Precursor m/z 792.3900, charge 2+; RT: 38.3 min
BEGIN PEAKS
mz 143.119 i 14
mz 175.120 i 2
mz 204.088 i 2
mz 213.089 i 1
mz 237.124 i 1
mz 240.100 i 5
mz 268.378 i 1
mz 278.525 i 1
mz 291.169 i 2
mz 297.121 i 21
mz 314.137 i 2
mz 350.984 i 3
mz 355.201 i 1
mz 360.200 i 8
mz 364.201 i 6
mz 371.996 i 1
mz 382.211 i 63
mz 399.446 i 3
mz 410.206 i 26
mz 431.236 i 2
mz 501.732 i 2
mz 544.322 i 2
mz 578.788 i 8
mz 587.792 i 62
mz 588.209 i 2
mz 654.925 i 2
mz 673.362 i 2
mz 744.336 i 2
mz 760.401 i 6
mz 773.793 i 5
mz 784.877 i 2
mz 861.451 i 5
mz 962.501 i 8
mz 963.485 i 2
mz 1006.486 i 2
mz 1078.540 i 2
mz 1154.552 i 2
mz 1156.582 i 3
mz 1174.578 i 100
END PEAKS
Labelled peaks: 175.12 = y1 +R, 360.20 = y3 +GQ, 431.24 = y4 +A, 544.32 = y5 +L, 673.36 = y6 +E, 760.40 = y7 +S, 861.45 = y8 +T, 962.50 = y9 +T, 1174.58 = y11 +PD, 587.79 = y11^2, 240.10 = b2 +(-17.03)-QQ, 297.12 = b3 +G, 410.21 = b4 +I, 1156.58 = y11-H2O, 578.79 = y11-H2O^2, 382.21 = a4, 213.09 = int PD, 314.14 = int PDT
Interpretation: (-17.03)-QQGIPDTTSELAGQR [0.99]
Modifications: cyclisation to pyroglutamate on the N-terminus | Cleavages seen: 11 of 14 | Taxon: Homo sapiens | Neutral mass: 1582.765 Da

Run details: Taxon: Homo sapiens. Ions fragmented via HCD.